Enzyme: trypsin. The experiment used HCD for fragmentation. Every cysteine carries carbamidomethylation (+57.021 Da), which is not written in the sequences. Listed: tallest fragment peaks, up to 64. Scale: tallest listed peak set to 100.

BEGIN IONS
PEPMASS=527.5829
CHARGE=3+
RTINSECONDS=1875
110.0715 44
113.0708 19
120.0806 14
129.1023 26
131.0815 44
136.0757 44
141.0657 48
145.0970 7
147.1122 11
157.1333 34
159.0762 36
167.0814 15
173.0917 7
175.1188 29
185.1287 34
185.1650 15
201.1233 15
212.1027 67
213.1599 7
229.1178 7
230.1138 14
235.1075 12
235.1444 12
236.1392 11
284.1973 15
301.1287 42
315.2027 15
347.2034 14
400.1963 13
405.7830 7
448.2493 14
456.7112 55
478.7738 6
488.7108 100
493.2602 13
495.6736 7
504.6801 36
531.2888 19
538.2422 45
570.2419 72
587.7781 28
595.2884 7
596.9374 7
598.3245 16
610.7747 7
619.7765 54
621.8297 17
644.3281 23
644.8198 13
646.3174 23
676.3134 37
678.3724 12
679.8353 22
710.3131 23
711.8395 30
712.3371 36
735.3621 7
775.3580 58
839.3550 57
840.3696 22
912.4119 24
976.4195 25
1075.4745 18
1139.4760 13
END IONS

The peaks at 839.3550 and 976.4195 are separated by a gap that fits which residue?
With a residue mass of 137.0589, histidine (H) matches the gap of 137.0645.

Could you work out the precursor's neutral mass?
1579.727 Da, which is the difference m/z − 1.00728 multiplied by 3.

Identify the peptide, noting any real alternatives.
GTALVYHEDM[Oxidation]TATR
Confidence: 99%

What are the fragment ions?
110.0715: immonium H
131.0815: a2
136.0757: immonium Y
141.0657: b2-H2O
145.0970: internal TA-CO
157.1333: internal AL-CO
159.0762: b2
173.0917: internal TA
175.1188: y1
185.1287: internal AL
185.1650: internal LV-CO
212.1027: b3-H2O
213.1599: internal LV
230.1138: b3
284.1973: internal ALV
301.1287: internal YH
347.2034: y3
400.1963: internal VYH
448.2493: y4
456.7112: y8-CH4SO++
488.7108: y8++
531.2888: y5-CH4SO
538.2422: y9-CH4SO++
570.2419: y9++
587.7781: y10-CH4SO++
595.2884: y5
610.7747: y10-H2O++
619.7765: y10++
646.3174: y6-CH4SO
676.3134: y11++
679.8353: y12-CH4SO++
710.3131: y6
711.8395: y12++
712.3371: y12++ 13C
775.3580: y7-CH4SO
839.3550: y7
912.4119: y8-CH4SO
976.4195: y8
1075.4745: y9-CH4SO
1139.4760: y9

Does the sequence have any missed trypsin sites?
None were missed.

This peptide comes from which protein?
Polyamine deacetylase HDAC10 (HDAC10, Q969S8), residues 2 to 15.

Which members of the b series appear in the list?
b2 and b3.

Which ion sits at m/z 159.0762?
m/z 159.0762: b2, the first 2 residues (GT), charge 1+.